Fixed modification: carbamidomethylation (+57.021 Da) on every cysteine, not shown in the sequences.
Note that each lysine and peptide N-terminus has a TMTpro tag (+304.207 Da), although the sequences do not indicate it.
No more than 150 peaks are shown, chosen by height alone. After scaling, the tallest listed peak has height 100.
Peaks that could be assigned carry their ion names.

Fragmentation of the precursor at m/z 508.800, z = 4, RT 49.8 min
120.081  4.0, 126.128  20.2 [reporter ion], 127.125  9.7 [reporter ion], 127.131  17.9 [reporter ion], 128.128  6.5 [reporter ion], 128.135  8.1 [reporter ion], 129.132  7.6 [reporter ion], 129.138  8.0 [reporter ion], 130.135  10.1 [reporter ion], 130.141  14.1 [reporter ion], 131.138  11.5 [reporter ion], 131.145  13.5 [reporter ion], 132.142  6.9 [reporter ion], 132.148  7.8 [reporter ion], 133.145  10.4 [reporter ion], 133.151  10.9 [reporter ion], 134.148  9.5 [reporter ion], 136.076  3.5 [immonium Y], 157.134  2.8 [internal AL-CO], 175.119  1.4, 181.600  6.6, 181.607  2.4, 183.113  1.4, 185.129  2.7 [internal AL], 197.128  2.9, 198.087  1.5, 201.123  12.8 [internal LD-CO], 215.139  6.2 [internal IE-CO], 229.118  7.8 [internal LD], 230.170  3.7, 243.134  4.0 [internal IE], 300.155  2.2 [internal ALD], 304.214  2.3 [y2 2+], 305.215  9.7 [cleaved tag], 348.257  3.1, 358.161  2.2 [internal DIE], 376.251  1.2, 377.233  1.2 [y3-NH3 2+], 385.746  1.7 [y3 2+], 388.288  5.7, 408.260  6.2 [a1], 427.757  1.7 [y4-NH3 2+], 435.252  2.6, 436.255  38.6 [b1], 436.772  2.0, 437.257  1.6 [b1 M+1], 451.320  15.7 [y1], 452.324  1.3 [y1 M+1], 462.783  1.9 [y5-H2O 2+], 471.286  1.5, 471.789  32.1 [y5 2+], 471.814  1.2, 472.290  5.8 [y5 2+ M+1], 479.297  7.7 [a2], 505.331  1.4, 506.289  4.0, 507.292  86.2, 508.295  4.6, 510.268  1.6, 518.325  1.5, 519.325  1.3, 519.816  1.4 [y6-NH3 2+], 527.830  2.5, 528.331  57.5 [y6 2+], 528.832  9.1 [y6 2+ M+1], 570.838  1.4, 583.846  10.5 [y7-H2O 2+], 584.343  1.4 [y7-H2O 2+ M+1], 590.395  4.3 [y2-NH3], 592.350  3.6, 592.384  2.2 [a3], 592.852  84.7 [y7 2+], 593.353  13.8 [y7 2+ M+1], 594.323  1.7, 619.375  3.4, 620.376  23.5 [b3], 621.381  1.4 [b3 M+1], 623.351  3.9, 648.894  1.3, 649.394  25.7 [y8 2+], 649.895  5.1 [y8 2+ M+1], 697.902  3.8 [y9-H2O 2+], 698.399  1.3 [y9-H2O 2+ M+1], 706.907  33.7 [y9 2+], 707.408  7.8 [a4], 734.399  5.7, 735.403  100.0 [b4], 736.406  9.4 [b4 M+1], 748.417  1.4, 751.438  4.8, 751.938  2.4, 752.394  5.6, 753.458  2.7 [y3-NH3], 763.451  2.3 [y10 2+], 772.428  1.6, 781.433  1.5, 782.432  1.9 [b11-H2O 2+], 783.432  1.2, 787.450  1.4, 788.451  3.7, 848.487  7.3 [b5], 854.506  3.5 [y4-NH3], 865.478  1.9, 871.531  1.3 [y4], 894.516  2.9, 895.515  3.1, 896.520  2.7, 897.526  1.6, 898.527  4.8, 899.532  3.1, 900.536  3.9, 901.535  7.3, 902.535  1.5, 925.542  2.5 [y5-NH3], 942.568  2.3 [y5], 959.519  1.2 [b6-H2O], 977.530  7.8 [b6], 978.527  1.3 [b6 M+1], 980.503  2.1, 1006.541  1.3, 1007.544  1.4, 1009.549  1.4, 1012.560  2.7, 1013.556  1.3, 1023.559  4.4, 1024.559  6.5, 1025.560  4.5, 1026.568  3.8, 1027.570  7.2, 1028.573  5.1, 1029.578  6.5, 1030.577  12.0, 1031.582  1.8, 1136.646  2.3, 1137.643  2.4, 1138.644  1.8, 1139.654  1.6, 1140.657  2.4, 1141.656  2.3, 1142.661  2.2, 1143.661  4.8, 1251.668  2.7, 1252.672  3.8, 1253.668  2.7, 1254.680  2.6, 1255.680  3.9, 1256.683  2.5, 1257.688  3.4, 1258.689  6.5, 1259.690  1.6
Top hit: MALDIEIATYRK, probability 99%
Intensity explained: 70%; Backbone bonds with an ion: 11 of 11; Order not fixed by the main ion series: none

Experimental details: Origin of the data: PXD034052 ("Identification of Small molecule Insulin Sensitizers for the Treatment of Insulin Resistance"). The sample material stems from Mus musculus. Experimental condition: multiplex: pooled TMTpro-16plex channels of mixed experimental conditions. Cleavage enzyme: trypsin. The spectra come from Orbitrap Eclipse, and fragmentation was by HCD.